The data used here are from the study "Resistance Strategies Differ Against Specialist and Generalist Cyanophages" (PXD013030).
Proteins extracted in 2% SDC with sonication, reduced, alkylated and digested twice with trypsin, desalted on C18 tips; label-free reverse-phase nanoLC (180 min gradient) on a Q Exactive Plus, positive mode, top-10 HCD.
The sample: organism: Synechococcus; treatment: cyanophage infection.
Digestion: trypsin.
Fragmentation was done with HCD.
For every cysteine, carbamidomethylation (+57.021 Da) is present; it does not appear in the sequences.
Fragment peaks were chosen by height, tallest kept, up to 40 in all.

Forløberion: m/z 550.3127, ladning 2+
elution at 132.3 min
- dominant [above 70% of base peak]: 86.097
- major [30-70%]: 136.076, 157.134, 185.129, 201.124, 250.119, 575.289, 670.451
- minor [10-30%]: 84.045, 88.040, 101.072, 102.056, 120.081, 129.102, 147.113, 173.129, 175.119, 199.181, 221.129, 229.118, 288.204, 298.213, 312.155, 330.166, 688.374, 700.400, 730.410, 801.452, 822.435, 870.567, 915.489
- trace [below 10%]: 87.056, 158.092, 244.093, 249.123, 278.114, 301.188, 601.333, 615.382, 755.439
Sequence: AINADVDLIR
Match probability: 99%
PTMs: none; Monoisotopic mass: 1098.6033 Da; Precursor mass error: +6.8 ppm; Intensity explained: 37%; Bonds covered: 6 of 9; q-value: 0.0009; Order taken from the database: A1-I2, V6-L8
Fragment matches: [(86.097, "imm L/I"), (157.134, "a2"), (185.129, "b2"), (915.489, "y8"), (801.452, "y7"), (175.119, "y1"), (88.040, "imm D"), (730.410, "y6"), (288.204, "y2"), (87.056, "imm N"), (615.382, "y5"), (158.092, "y1-NH3")]